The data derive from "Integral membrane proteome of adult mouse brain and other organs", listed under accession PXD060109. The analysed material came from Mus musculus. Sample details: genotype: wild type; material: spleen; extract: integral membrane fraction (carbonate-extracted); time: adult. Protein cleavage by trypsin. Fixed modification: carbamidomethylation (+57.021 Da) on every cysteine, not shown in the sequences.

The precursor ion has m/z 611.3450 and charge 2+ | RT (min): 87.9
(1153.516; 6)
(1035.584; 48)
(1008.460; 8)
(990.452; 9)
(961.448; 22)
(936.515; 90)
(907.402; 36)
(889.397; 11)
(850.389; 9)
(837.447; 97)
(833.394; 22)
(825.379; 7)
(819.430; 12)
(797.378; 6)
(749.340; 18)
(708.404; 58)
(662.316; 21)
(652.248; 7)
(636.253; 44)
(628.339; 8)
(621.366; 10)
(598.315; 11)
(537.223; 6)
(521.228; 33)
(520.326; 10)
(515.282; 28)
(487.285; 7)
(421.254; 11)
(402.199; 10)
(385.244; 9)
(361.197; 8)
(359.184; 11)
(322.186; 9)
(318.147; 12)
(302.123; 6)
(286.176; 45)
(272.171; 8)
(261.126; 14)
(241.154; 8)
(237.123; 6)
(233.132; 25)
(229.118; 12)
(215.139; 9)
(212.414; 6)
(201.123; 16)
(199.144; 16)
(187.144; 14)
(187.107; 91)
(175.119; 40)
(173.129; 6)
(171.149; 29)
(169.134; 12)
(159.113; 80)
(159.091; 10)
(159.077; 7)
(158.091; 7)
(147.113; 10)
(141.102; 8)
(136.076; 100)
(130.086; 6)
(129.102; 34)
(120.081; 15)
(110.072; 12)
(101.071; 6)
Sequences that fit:
1) SVVVESTVVFR, probability 99%
Modified residues: none
Chemical formula: C55H92N14O17
Matched intensity: 52%
Cleavages seen: 9 of 10
Protein's organism: Mus musculus
Precursor neutral mass: 1220.675 Da
Peptide ends: one end was not made by the enzyme
Order not fixed by the main ion series: S1-V2
What each peak is:
* 120.081 = immonium F
* 158.091 = y1-NH3+
* 159.113 = a2+
* 171.149 = VV-CO internal
* 173.129 = TV-CO internal
* 175.119 = y1+
* 187.107 = b2+
* 199.144 = VV internal
* 201.123 = TV internal
* 229.118 = VE internal
* 286.176 = b3+
* 322.186 = y2+
* 385.244 = b4+
* 421.254 = y3+
* 520.326 = y4+
* 621.366 = y5+
* 708.404 = y6+
* 819.430 = y7-H2O+
* 837.447 = y7+
* 936.515 = y8+
* 1035.584 = y9+